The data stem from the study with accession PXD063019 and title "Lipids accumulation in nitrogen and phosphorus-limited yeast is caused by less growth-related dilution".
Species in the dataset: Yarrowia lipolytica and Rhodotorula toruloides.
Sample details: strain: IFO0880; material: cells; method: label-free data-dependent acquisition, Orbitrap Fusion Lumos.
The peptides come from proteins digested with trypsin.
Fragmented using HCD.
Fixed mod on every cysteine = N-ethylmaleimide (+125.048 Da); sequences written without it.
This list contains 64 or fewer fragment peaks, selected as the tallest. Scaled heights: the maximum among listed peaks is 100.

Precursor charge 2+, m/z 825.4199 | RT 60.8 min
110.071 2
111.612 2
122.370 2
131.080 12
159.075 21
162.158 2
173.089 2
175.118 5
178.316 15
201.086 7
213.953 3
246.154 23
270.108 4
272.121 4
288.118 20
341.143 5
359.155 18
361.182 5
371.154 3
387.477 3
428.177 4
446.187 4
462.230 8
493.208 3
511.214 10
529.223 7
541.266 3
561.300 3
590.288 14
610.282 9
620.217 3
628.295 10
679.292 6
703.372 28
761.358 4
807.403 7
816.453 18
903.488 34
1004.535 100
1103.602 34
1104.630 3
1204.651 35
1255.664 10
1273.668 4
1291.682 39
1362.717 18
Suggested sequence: SAEASTVTSLLQTDAR
Confidence in the match: firm, 99%
PTMs: none; Molecular formula: C67H116N20O28; Monoisotopic mass: 1648.8268 Da; Error: -0.9 ppm; Bonds covered: 14 of 15; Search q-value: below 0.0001; Measured neutral mass: 1648.825 Da
Interpreted peaks: 131.080 a2 | 159.075 b2 | 175.118 y1 | 201.086 internal AE | 246.154 y2 | 270.108 b3-18 | 272.121 internal AEA | 288.118 b3 | 341.143 b4-18 | 359.155 b4 | 361.182 y3 | 428.177 b5-18 | 446.187 b5 | 462.230 y4 | 529.223 b6-18 | 590.288 y5 | 628.295 b7-18 | 703.372 y6 | 816.453 y7 | 903.488 y8 | 1004.535 y9 | 1103.602 y10 | 1204.651 y11 | 1273.668 y12-18 | 1291.682 y12 | 1362.717 y13